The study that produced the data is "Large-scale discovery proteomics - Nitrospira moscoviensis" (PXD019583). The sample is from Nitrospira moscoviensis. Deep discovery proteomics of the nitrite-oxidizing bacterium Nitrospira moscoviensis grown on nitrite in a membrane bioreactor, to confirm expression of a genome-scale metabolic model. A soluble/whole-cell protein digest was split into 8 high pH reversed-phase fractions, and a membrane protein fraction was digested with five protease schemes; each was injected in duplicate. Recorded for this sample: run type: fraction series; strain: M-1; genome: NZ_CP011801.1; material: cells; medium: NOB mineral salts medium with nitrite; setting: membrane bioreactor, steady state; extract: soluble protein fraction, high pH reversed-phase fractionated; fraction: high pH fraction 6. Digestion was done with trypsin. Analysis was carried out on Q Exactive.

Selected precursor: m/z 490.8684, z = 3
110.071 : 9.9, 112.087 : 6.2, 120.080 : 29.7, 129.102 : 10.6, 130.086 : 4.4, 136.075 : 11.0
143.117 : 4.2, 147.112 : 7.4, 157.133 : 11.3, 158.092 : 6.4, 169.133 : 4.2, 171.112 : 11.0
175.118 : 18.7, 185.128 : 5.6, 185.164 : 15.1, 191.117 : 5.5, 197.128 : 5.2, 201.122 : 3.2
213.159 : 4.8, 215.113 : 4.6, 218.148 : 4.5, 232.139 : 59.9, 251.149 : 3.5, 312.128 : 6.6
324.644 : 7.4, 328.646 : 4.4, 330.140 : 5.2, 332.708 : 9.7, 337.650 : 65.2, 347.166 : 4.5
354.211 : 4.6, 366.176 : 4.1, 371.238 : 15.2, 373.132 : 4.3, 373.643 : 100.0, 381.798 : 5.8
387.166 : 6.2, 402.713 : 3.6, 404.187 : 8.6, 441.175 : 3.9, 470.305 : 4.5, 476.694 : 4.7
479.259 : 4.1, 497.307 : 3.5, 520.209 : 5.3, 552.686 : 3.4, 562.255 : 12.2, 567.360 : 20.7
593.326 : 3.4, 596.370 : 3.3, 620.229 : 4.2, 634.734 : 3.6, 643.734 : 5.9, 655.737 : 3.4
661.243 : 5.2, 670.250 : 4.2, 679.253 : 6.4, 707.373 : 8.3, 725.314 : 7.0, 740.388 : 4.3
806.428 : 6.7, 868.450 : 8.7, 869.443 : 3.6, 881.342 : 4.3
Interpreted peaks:
* 175.118 = y1
* 232.139 = y2
* 347.166 = y3
* 404.187 = y4
* 562.255 = y6
* 725.314 = y7
* 643.734 = y11^2+
* 679.253 = y12^2+
* 185.128 = b2
* 158.092 = y1-NH3
* 215.113 = y2-NH3
* 330.140 = y3-NH3
* 634.734 = y11-H2O^2+
* 670.250 = y12-H2O^2+
* 157.133 = a2
* 112.087 = immonium R-NH3
* 120.080 = immonium F
* 136.075 = immonium Y
Candidates, best first:
#1 LAFNFDYASGDGR and a calcium ion in place of two protons (+37.947 Da), position not fixed by the fragments | strong, 90%
Protein match: Alginate export domain-containing protein (NITMOv2_4425, A0A0K2GIM6)
Species: Nitrospira moscoviensis
Observed mass: 1469.583 Da